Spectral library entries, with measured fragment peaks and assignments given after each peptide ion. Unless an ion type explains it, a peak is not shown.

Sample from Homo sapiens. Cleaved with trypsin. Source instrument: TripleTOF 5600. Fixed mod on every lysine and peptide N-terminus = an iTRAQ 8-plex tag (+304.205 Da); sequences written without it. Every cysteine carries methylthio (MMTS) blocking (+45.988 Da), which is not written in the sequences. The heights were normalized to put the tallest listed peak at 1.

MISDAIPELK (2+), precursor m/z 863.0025
[436.249]=1.000 <b1>
[451.322]=0.511 <y1>
[549.343]=0.443 <b2>
[618.360]=0.219 <b3-18>
[751.386]=0.575 <b4>
[822.439]=0.219 <b5>
[1032.570]=0.146 <b7>
[1176.656]=0.221 <y8>
ID confidence: 0.98